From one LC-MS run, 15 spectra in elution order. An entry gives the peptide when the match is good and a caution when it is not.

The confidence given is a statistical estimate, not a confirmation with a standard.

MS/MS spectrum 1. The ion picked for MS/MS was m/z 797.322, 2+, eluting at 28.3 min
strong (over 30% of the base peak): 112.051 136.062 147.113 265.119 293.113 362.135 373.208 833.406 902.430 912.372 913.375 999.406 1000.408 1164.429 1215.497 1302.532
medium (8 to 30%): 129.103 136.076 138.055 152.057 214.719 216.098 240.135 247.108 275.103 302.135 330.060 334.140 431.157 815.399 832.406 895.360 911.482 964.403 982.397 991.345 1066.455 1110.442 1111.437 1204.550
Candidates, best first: {"EYSSQSPTSSS(+79.97)PEK": "50%", "EYSSQSPTS(+79.97)SSPEK": "15%", "EYSSQSPTSS(+79.97)SPEK": "10%", "EYSSQS(+79.97)PTSSSPEK": "10%"}
Protein's organism: Homo sapiens
Fragment matches (top candidate): y1-H2O = 129.103, imm Y = 136.076, y1 = 147.113, a2 = 265.119, b2-H2O = 275.103, b2 = 293.113, b3-H2O = 362.135, y3 = 373.208, y8 = 912.372, y8 iso1 = 913.375, y9 = 999.406, y10-NH3 = 1110.442

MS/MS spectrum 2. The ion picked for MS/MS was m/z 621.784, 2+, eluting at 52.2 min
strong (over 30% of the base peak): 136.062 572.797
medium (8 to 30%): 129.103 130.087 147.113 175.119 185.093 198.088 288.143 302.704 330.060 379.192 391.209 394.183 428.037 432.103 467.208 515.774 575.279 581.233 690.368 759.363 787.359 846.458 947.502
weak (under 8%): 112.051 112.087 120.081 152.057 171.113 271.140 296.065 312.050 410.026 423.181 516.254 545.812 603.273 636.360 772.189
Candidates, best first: {"NT(+79.97)TGVTEEALK": "99%"}
Protein's organism: Homo sapiens
Fragment matches: y1-H2O = 129.103, y1-NH3 = 130.087, y1 = 147.113, b2-H3PO4 = 198.088, b2 = 296.065, y10-H3PO4^2 = 515.774, precursor-H3PO4^2 = 572.797, y6 = 690.368, y8 = 846.458, y9 = 947.502

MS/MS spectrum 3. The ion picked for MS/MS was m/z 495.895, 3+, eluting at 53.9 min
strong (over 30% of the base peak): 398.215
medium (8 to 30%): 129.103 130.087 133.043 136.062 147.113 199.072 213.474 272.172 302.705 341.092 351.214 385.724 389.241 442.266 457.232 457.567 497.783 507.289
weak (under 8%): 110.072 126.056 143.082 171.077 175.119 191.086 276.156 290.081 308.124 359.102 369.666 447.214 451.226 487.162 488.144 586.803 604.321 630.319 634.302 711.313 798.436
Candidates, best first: {"QSC(+57.02)ELS(+79.97)PSKLEK": "98%"}
Protein's organism: Homo sapiens
Fragment matches: y1-H2O = 129.103, y1-NH3 = 130.087, imm C(cam) = 133.043, y1 = 147.113, b2-NH3 = 199.072, y2 = 276.156, y6^2 = 351.214, b3-NH3 = 359.102, y7-H3PO4^2 = 385.724, y3 = 389.241, y8-H3PO4^2 = 442.266, b4-H2O = 487.162, b4-NH3 = 488.144, y10-H3PO4^2 = 586.803, y11-H3PO4^2 = 630.319

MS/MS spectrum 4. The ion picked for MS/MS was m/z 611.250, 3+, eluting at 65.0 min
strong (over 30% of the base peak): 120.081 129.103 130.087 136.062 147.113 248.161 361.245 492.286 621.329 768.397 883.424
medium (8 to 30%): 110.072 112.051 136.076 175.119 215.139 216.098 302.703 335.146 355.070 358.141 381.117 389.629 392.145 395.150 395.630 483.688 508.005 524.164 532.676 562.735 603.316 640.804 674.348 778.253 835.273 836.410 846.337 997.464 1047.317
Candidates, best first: {"SQHSS(+79.97)GNGNDFEMITK": "35%", "S(+79.97)QHSSGNGNDFEMITK": "30%", "SQHS(+79.97)SGNGNDFEMITK": "30%"}
Protein's organism: Homo sapiens
Fragment matches (top candidate): imm H = 110.072, imm F = 120.081, y1-H2O = 129.103, y1-NH3 = 130.087, y1 = 147.113, int(IT) = 215.139, b2 = 216.098, y2 = 248.161, b3-H2O = 335.146, y3 = 361.245, b7-NH3^2 = 381.117, b7^2 = 389.629, int(DFE) = 392.145, b10-H3PO4^2 = 483.688, y4 = 492.286, b10-NH3^2 = 524.164, b10^2 = 532.676, y5-H2O = 603.316, y5 = 621.329, y6 = 768.397, b7 = 778.253, b8 = 835.273, y7 = 883.424, y8 = 997.464, b10-NH3 = 1047.317

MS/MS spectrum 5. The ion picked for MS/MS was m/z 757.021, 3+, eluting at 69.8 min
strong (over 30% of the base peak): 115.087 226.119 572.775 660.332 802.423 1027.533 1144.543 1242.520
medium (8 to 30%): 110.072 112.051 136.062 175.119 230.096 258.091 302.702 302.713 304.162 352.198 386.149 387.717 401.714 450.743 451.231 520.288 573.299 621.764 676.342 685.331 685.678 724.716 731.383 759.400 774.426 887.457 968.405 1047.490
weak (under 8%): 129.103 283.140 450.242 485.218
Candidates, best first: {"TLHPAPNAPQPC(+57.02)QVSS(+79.97)LSER": "65%", "TLHPAPNAPQPC(+57.02)QVSSLS(+79.97)ER": "30%", "TLHPAPNAPQPC(+57.02)QVS(+79.97)SLSER": "5%"}
Protein's organism: Homo sapiens
Fragment matches (top candidate): imm H = 110.072, y1 = 175.119, int(PQ) = 226.119, int(PC(+57.02)-CO) = 230.096, int(PC(+57.02)) = 258.091, int(APN) = 283.140, y2 = 304.162, b3 = 352.198, int(QPC(+57.02)) = 386.149, b8^2 = 401.714, b9^2 = 450.242, int(PAPNA) = 451.231, int(PC(+57.02)QV) = 485.218, b5 = 520.288, y10-H3PO4^2 = 572.775, y5-H3PO4 = 573.299, y10^2 = 621.764, y6-H3PO4 = 660.332, y12-H3PO4^2 = 685.331, b7 = 731.383, y7-H3PO4 = 759.400, a8 = 774.426, b8 = 802.423, y8-H3PO4 = 887.457, y8-NH3 = 968.405, b10 = 1027.533, y9-H3PO4 = 1047.490, y10-H3PO4 = 1144.543, y10 = 1242.520

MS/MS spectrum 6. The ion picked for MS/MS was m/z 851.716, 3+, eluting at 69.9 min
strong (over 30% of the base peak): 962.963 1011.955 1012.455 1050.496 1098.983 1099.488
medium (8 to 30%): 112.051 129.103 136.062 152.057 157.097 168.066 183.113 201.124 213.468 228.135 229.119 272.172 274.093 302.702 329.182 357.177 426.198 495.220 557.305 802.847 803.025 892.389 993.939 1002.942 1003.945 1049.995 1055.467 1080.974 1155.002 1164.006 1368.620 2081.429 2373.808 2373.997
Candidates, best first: {"AGVESSPAADTTELSPC(+57.02)RS(+79.97)PSTPR": "50%", "AGVESSPAADTTELS(+79.97)PC(+57.02)RSPSTPR": "35%"}
Protein's organism: Homo sapiens
Fragment matches (top candidate): b3 = 228.135, y2 = 272.172, a4 = 329.182, b4 = 357.177, b5-H2O = 426.198, y5 = 557.305, y15^2 = 892.389, y18-H3PO4^2 = 962.963, y18-H2O^2 = 1002.942, y18^2 = 1011.955, y18^2 iso1 = 1012.455, y20-H3PO4^2 = 1049.995, y20-H3PO4^2 iso1 = 1050.496, y19^2 = 1055.467, y20^2 = 1098.983, y20^2 iso1 = 1099.488, y21-NH3^2 = 1155.002

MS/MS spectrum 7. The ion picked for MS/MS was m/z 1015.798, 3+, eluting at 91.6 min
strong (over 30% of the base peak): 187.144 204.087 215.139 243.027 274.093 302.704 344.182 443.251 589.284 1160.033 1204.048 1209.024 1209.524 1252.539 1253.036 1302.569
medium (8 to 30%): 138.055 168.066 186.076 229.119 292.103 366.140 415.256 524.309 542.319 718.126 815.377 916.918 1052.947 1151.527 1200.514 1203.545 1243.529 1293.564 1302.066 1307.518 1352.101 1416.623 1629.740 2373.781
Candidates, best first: {"TLEVVSPSQSVTGSAGHTPYYQS(+79.97)PTDEK": "90%"}
Protein's organism: Homo sapiens
Fragment matches: a2 = 187.144, b2 = 215.139, int(EV) = 229.119, b3 = 344.182, a4 = 415.256, b4 = 443.251, b5-H2O = 524.309, b5 = 542.319, y5 = 589.284, y19^2 = 1052.947, y22-H3PO4^2 = 1160.033, y22-NH3^2 = 1200.514, y23-H3PO4^2 = 1203.545, y23-H3PO4^2 iso1 = 1204.048, y22^2 = 1209.024, y22^2 iso1 = 1209.524, y23-H2O^2 = 1243.529, y23^2 = 1252.539, y23^2 iso1 = 1253.036, y24-NH3^2 = 1293.564, y24^2 = 1302.066, y24^2 iso1 = 1302.569, y10 = 1307.518

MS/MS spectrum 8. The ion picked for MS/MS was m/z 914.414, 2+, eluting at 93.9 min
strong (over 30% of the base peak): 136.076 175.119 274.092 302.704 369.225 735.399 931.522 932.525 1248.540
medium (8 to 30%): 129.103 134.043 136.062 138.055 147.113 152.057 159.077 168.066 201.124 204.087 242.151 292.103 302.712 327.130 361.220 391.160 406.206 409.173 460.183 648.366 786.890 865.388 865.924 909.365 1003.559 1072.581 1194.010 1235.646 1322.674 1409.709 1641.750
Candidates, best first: {"SAYSSYS(+79.97)APVSSSLSVR": "55%", "SAYSS(+79.97)YSAPVSSSLSVR": "20%", "SAYSSY(+79.97)SAPVSSSLSVR": "10%"}
Protein's organism: Homo sapiens
Fragment matches (top candidate): imm Y = 136.076, b2 = 159.077, y1 = 175.119, y3 = 361.220, b4-H2O = 391.160, b4 = 409.173, y6 = 648.366, y7 = 735.399, y9 = 931.522, y9 iso1 = 932.525

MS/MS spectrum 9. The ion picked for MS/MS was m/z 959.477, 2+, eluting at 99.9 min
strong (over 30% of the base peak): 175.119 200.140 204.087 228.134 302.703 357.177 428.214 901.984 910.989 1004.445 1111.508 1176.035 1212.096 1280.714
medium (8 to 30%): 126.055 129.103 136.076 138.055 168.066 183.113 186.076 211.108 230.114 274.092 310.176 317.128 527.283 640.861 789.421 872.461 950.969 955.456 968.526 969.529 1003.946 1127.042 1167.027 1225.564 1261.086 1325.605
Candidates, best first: {"EQTLS(+79.97)PTITSGLHNIAR": "35%", "EQT(+79.97)LSPTITSGLHNIAR": "20%", "EQTLSPT(+79.97)ITSGLHNIAR": "5%"}
Fragment matches (top candidate): y1 = 175.119, a2 = 230.114, precursor-NH3^2 = 950.969, y9 = 968.526, y9 iso1 = 969.529

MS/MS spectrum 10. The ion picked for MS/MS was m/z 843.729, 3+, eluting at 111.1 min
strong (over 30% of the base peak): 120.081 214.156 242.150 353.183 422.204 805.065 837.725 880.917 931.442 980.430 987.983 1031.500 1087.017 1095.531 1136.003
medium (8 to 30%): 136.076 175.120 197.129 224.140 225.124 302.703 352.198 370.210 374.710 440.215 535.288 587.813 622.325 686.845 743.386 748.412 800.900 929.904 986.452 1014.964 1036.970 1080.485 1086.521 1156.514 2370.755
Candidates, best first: {"QLQSLTC(+57.02)DLES(+79.97)LRGTNESLER": "65%", "QLQSLTC(+57.02)DLESLRGTNES(+79.97)LER": "30%"}
Protein's organism: Homo sapiens
Fragment matches (top candidate): y1 = 175.120, a2 = 214.156, b2-H2O = 224.140, b2-NH3 = 225.124, b2 = 242.150, b3-H2O = 352.198, b3-NH3 = 353.183, b3 = 370.210, b4-NH3 = 440.215, y10^2 = 587.813, y11-H3PO4^2 = 622.325, y12-H3PO4^2 = 686.845, y13-H3PO4^2 = 743.386, y14-H3PO4^2 = 800.900, precursor-H2O^3 = 837.725, y15-H3PO4^2 = 880.917, y15^2 = 929.904, y16-H3PO4^2 = 931.442, y16^2 = 980.430, y17-H3PO4^2 = 987.983, y18-H3PO4^2 = 1031.500, y17^2 = 1036.970, y18^2 = 1080.485, y19-H3PO4^2 = 1095.531, y19-NH3^2 = 1136.003

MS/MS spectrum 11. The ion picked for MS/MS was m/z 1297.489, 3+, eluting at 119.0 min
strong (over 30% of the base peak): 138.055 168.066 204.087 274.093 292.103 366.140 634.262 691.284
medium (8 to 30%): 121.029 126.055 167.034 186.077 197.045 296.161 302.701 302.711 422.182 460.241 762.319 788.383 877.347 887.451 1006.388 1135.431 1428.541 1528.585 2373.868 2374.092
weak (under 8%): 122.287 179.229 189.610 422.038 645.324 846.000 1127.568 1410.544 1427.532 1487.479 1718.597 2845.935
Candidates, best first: {"IEPPTSYVSDGC(+57.02)ADGEES(+79.97)DC(+57.02)LTEYEEDAGPDC(+57.02)SR": "50%", "IEPPTSYVS(+79.97)DGC(+57.02)ADGEESDC(+57.02)LTEYEEDAGPDC(+57.02)SR": "35%"}
Protein's organism: Homo sapiens
Fragment matches (top candidate): int(PPT) = 296.161, y3 = 422.182, y5 = 634.262, int(PPTSYV) = 645.324, y6 = 691.284, y7 = 762.319, b7 = 788.383, y8 = 877.347, b8 = 887.451, y9 = 1006.388, y10 = 1135.431, y12 = 1427.532, y12 iso1 = 1428.541, y13 = 1528.585, y30-H2O^2 = 1718.597

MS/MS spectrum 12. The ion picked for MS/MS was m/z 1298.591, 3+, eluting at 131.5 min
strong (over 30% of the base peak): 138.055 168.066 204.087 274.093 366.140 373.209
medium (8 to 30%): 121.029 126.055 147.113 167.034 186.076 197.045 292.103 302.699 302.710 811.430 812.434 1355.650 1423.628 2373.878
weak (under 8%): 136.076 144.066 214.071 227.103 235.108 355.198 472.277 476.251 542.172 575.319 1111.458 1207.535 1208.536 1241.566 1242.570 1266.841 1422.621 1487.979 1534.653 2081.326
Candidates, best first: {"QQGLEDAEQELLSDDASSVSQIQSQTQS(+79.97)PQNVPEK": "55%"}
Fragment matches: y1 = 147.113, y3-H2O = 355.198, y3 = 373.209, y4 = 472.277, y7 = 811.430, b10-NH3 = 1111.458, y10 = 1207.535, y10 iso1 = 1208.536, b11 = 1241.566, b11 iso1 = 1242.570, y12 = 1422.621, y12 iso1 = 1423.628

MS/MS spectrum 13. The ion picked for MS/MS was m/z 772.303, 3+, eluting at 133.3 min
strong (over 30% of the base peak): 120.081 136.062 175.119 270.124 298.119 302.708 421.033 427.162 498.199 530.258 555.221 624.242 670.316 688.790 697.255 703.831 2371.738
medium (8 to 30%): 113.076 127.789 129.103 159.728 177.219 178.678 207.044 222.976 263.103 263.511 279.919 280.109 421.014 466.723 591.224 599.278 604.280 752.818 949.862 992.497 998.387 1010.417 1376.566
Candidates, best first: {"(-17.03)-QWEAGSAGAAS(+79.97)PEELAS(+79.97)PEER": "99%"}
Protein's organism: Homo sapiens
Fragment matches: y1 = 175.119, a2 = 270.124, b2-H2O = 280.109, b2 = 298.119, b3 = 427.162, b4 = 498.199, y4 = 530.258, b5 = 555.221, y5-H3PO4 = 599.278, b6-H2O = 624.242, y6-H3PO4 = 670.316, y12-H3PO4^2 = 688.790, y5 = 697.255, y14-H3PO4^2 = 752.818, y8 = 1010.417, y12-H3PO4 = 1376.566

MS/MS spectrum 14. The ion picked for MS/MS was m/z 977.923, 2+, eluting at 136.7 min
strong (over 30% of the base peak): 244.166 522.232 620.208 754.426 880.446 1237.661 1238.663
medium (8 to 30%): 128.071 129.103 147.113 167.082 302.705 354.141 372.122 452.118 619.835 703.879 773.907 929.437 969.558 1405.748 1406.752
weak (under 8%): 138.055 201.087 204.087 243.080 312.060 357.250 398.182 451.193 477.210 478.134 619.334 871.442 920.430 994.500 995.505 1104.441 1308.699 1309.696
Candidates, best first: {"S(+79.97)GSAS(+79.97)PAPGDTLPWNLPK": "60%", "SGS(+79.97)AS(+79.97)PAPGDTLPWNLPK": "25%"}
Protein's organism: Homo sapiens
Fragment matches (top candidate): y1-H2O = 129.103, y1 = 147.113, y2 = 244.166, b3 = 312.060, y3 = 357.250, int(PWN) = 398.182, b5-H3PO4 = 452.118, y11^2 = 619.334, b7-H3PO4 = 620.208, y6 = 754.426, y11 = 1237.661, y12 = 1308.699, y12 iso1 = 1309.696, y13 = 1405.748

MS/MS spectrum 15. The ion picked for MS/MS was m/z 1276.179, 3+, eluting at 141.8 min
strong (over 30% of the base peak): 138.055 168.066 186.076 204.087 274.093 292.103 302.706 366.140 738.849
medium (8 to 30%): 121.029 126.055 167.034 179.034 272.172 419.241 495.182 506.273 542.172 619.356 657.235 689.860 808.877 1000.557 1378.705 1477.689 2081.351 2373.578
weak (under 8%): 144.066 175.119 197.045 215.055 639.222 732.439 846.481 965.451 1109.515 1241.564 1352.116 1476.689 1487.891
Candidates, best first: {"AEDEEC(+57.02)ENDGVGGNLLC(+57.02)SYGT(+79.97)PPDS(+79.97)PGNLLSFPR": "60%", "AEDEEC(+57.02)ENDGVGGNLLC(+57.02)S(+79.97)YGTPPDS(+79.97)PGNLLSFPR": "20%", "AEDEEC(+57.02)ENDGVGGNLLC(+57.02)SY(+79.97)GTPPDS(+79.97)PGNLLSFPR": "10%"}
Protein's organism: Homo sapiens
Fragment matches (top candidate): y1 = 175.119, y2 = 272.172, y3 = 419.241, y4 = 506.273, y5 = 619.356, y13-H3PO4^2 = 689.860, y6 = 732.439, y13^2 = 738.849, y15-H3PO4^2 = 808.877, y7 = 846.481, y9 = 1000.557, y13-H3PO4 = 1378.705, y13 = 1476.689, y13 iso1 = 1477.689

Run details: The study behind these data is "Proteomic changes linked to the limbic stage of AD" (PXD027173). Source species: Homo sapiens. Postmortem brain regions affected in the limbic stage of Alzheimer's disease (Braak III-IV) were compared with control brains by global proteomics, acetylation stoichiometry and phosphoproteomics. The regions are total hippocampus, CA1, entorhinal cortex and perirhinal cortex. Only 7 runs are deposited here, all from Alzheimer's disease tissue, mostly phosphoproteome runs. Cryostat sections lysed in SDS/DTT, alkylated, ethanol precipitated; lysines chemically acetylated with NAS-d3 for global/acetylome, or Fe(III)-IMAC phosphopeptide enrichment; tryptic digestion; nanoLC C18 on Q Exactive HF-X, top20 or top15 DDA. Conditions of this sample: material: brain tissue, hippocampal formation; clinical group: Alzheimer's disease (Braak stage III-IV); extract: Fe(III)-IMAC phosphopeptide enrichment. The enzyme used for digestion was trypsin. Fragmentation = HCD.